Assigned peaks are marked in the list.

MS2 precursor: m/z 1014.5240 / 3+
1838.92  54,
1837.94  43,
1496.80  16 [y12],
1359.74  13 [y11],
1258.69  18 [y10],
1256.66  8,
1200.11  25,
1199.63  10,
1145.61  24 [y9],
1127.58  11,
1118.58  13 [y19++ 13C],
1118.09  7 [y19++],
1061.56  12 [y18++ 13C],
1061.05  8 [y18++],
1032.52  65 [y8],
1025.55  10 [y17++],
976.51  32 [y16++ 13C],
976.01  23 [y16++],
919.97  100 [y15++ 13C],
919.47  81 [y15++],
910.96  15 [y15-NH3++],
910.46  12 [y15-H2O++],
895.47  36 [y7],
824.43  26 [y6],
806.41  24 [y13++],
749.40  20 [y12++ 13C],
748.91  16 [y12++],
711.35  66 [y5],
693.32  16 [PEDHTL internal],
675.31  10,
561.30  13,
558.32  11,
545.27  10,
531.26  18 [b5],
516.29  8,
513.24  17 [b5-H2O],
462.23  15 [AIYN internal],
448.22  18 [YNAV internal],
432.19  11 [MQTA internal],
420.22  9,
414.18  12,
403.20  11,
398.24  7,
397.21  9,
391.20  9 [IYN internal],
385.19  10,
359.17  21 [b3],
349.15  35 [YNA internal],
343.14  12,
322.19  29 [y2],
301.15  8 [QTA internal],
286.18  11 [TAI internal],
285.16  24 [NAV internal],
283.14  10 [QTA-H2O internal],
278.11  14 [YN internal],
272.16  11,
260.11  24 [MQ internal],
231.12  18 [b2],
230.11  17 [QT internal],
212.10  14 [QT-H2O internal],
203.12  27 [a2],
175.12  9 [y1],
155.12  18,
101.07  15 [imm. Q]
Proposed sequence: VMQTAIYNAVIPEDHTLIHALPYEFR (99%)
Modifications: none
Elemental formula: C140H213N35O39S
Error: +0.7 ppm
Share of listed intensity explained: 77%
Bonds covered: 19 of 25
Observed mass: 3040.550 Da

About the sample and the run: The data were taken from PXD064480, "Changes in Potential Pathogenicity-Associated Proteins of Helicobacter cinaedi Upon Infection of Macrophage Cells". Organism(s): Helicobacter cinaedi CCUG 18818 = ATCC BAA-847. The sample: strain: ATCC BAA-847. Enzyme used for proteolysis: trypsin. Recorded on Q Exactive HF.